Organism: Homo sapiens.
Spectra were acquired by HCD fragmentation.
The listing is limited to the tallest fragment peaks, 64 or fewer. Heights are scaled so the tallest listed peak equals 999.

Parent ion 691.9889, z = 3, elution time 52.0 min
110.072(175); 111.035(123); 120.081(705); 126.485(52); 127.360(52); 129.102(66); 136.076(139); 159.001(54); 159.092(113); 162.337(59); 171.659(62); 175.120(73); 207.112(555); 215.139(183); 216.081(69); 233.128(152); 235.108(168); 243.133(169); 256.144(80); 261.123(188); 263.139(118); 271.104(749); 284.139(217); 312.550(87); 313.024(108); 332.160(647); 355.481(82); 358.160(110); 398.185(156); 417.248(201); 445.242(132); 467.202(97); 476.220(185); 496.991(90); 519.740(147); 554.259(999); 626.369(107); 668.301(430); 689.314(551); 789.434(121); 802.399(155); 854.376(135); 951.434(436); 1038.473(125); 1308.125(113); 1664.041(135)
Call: IEDPYAISFSPWNPSVHD (99%)
PTMs: none
Molecular formula: C96H132N22O30
Calculated mass: 2072.9480 Da
Species: Homo sapiens
Neutral mass: 2072.945 Da
Identified fragments: y2 +HD = 271.104 | y5 +PSV = 554.259 | y6 +N = 668.301 | y7 +W = 854.376 | y8 +P = 951.434 | y8^2 = 476.220 | y9 +S = 1038.473 | y9^2 = 519.740 | b2 +IE = 243.133 | b3 +D = 358.160 | b6 +PYA = 689.314 | b7 +I = 802.399 | a2 = 215.139 | internal-YA-CO = 207.112 | internal-PY-CO = 233.128 | internal-YA = 235.108 | internal-PW-CO = 256.144 | internal-PY = 261.123 | internal-PW = 284.139 | internal-PYA = 332.160 | internal-PWN = 398.185 | internal-PYAI = 445.242 | Imm-H = 110.072 | Imm-F = 120.081 | Imm-Y = 136.076 | Imm-W = 159.092